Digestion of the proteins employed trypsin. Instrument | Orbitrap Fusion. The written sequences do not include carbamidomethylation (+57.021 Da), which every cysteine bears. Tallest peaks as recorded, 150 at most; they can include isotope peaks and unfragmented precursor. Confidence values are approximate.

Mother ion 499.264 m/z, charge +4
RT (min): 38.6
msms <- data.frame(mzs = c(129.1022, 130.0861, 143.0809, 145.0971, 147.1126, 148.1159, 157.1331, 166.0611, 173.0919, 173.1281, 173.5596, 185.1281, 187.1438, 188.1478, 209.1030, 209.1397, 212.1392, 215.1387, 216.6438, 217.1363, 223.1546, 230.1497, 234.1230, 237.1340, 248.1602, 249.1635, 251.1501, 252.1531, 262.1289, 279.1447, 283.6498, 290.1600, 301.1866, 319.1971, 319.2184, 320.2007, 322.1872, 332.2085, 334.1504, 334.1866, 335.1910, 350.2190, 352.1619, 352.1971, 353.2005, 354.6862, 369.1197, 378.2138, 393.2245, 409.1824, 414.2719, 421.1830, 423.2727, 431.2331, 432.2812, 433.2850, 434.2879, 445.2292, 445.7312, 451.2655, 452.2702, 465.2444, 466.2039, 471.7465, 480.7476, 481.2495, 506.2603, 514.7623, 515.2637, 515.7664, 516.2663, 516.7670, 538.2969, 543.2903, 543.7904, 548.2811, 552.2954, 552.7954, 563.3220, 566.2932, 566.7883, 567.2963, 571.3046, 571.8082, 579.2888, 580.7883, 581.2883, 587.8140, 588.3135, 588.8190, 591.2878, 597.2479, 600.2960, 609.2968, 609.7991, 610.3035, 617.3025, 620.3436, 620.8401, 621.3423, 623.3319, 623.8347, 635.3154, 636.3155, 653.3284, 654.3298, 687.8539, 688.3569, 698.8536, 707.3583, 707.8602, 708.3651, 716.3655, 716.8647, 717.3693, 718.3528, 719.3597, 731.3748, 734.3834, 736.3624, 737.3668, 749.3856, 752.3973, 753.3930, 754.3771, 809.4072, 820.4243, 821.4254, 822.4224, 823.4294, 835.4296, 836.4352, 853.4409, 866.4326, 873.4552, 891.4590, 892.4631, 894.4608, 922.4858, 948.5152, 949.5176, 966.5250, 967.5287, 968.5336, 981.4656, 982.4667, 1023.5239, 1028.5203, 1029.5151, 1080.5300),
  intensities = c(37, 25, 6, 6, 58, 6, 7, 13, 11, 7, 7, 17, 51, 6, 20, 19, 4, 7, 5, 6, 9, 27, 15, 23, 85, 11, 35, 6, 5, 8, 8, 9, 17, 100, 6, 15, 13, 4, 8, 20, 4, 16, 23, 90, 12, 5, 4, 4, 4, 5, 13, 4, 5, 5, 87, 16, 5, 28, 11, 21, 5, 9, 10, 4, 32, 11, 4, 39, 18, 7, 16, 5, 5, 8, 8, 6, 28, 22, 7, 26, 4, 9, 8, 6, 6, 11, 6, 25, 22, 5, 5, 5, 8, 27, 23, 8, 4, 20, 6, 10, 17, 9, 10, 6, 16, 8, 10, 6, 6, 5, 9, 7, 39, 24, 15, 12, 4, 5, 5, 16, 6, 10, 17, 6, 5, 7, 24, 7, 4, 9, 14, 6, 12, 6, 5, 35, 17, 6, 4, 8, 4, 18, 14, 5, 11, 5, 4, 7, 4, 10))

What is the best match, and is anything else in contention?
TIHVDSTVLHAAEGMLATK
Match confidence: firm, 99%

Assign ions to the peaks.
319.1971 [y3+]; 352.1971 [b3+]; 432.2812 [y4+]; 248.1602 [y2+]; 147.1126 [y1+]; 187.1438 [a2+]; 716.3655 [b14++]; 514.7623 [y10++]; 129.1022 [y1-H2O+]; 891.4590 [y9+]; 251.1501 [internal-IH]; 552.2954 [b10++]; 230.1497 [y2-H2O+]; 566.2932 [b5+]; 130.0861 [y1-NH3+]; 587.8140 [b11++]; 716.8647 [b14++ 13C]; 820.4243 [y8+]; 237.1340 [internal-HV]; 352.1619 [internal-HVD]; 588.3135 [b11++ 13C]; 552.7954 [b10++ 13C]; 451.2655 [b4+]; 334.1866 [b3-H2O+]; 620.3436 [y6+]; 209.1030 [internal-HA]; 209.1397 [internal-HV-CO]; 515.2637 [y10++ 13C]; 966.5250 [b9+]; 623.3319 [b12++]; 185.1281 [internal-LA]; 892.4631 [y9+ 13C]; 301.1866 [y3-H2O+]; 433.2850 [y4+ 13C]; 736.3624 [b7-H2O+]; 350.2190 [internal-IHV]; 653.3284 [b6+]; 717.3693 [b14++ 13C2]; 320.2007 [y3+ 13C]; 835.4296 [b8-H2O+]; 967.5287 [b9+ 13C]; 322.1872 [internal-LHA]; 414.2719 [y4-H2O+]; 853.4409 [b8+]; 353.2005 [b3+ 13C]; 249.1635 [y2+ 13C]; 445.7312 [y17++++]; 173.0919 [internal-AT]; 621.3423 [y6+ 13C]; 749.3856 [y7+]; 635.3154 [b6-H2O+]; 687.8539 [b13++]; 623.8347 [b12++ 13C]; 567.2963 [b5+ 13C]; 465.2444 [internal-IHVD]; 223.1546 [internal-IH-CO]; 543.7904 [b10-H2O++ 13C]; 283.6498 [b5++]; 543.2903 [b10-H2O++]; 571.3046 [y11++]; 654.3298 [b6+ 13C]; 948.5152 [b9-H2O+]; 563.3220 [y5+]; 515.7664 [y10++ 13C2]; 157.1331 [internal-LA-CO]; 821.4254 [y8+ 13C]; 1028.5203 [y10+]; 215.1387 [b2+]; 688.3569 [b13++ 13C]; 145.0971 [internal-AT-CO]; 148.1159 [y1+ 13C]; 252.1531 [internal-IH 13C]; 571.8082 [y11++ 13C]; 143.0809 [internal-AA]; 836.4352 [b8-H2O+ 13C]; 188.1478 [a2+ 13C]; 636.3155 [b6-H2O+ 13C]; 548.2811 [y16+++]; 737.3668 [b7-H2O+ 13C]; 452.2702 [b4+ 13C]; 409.1824 [internal-HAAE]; 731.3748 [y7-H2O+]; 423.2727 [a4+]; 707.3583 [b14-H2O++]; 216.6438 [y4++]; 588.8190 [b11++ 13C2]; 968.5336 [b9+ 13C2]; 873.4552 [y9-H2O+]; 434.2879 [y4+ 13C2]; 538.2969 [a5+]; 754.3771 [b7+]; 335.1910 [b3-H2O+ 13C]; 1029.5151 [y10+ 13C]; 393.2245 [internal-LHAA]; 822.4224 [y8+ 13C2]; 949.5176 [b9-H2O+ 13C]